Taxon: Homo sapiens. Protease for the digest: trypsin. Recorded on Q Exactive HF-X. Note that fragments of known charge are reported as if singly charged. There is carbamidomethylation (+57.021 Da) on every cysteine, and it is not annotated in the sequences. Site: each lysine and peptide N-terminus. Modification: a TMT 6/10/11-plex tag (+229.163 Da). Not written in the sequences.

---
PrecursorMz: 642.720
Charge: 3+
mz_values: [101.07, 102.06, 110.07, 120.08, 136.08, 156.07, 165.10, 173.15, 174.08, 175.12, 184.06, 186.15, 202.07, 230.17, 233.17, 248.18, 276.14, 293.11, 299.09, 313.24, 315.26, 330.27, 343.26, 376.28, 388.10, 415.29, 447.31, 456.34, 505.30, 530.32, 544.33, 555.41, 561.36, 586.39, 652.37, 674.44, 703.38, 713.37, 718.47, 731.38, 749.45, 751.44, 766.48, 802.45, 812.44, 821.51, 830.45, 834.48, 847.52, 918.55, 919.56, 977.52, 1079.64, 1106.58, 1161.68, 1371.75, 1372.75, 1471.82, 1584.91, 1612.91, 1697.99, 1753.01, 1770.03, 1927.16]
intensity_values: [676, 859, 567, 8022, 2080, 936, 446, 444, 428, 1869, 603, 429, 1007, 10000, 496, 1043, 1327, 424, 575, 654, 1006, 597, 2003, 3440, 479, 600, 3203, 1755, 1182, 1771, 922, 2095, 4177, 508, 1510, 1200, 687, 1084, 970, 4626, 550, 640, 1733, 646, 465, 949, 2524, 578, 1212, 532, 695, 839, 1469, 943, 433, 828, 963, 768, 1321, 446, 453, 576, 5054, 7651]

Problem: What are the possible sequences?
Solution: {"LLVYEALEYAKR": "confident, 99%"}

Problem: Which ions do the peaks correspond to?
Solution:
230.17: intact tag
555.41: b3+
136.08: immonium Y
343.26: b1+
175.12: y1+
456.34: b2+
766.48: y4+
1079.64: y7+
847.52: b5+
315.26: a1+
718.47: b4+
1372.75: y9+ isotope
102.06: immonium E
1371.75: y9+
749.45: y4-NH3+
918.55: b6+
586.39: y3-NH3+

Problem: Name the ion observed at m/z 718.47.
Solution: At m/z 718.47: b4+, corresponding to the first 4 residues (LLVY), charge 1+.

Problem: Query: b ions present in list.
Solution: b1, b2, b3, b4, b5 and b6.

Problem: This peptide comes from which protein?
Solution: Regulator of microtubule dynamics protein 1 (RMDN1, Q96DB5), residues 141 to 152.

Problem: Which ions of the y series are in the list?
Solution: y1, y4, y7 and y9.